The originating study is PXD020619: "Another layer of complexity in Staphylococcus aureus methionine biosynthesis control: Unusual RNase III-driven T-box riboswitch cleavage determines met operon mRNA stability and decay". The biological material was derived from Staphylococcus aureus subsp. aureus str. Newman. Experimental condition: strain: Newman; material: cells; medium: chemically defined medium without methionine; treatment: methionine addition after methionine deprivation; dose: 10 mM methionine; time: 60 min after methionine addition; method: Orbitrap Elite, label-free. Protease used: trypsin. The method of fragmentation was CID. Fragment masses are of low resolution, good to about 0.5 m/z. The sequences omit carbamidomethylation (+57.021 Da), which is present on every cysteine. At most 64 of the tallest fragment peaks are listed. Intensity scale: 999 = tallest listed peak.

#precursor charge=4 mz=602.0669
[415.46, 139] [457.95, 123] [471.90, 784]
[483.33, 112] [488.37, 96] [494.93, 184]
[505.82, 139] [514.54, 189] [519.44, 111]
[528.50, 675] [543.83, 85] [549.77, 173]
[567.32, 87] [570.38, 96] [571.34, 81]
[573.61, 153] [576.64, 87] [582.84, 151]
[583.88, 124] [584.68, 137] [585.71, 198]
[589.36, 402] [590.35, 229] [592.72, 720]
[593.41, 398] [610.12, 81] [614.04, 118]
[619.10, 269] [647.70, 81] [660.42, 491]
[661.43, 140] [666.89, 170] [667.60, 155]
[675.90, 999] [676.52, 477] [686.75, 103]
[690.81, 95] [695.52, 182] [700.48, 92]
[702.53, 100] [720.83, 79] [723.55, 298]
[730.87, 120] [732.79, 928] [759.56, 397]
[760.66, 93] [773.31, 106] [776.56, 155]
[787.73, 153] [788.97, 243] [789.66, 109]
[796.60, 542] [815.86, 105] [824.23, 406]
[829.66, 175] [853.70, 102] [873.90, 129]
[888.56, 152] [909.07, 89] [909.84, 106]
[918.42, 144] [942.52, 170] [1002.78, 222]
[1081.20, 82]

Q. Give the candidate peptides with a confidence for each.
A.
* SKHFAEELLNGYKEVATNAGVK, probability 0.99

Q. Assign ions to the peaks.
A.
675.90: y13²⁺
732.79: y14²⁺
471.90: b8²⁺
528.50: b9²⁺
660.42: y7
824.23: b14²⁺
589.36: y6
759.56: y8 or b13²⁺
619.10: y12²⁺
788.97: y15²⁺
695.52: b12²⁺
942.52: b8
888.56: y9
661.43: y7 isotope
415.46: b7²⁺
614.04: b11²⁺
853.70: y16²⁺
488.37: y5
909.07: b16²⁺ or y17-H2O²⁺
720.83: b20³⁺

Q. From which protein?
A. Putative universal stress protein SAV1710 (SAV1710, Q99TF3), residues 60 to 81.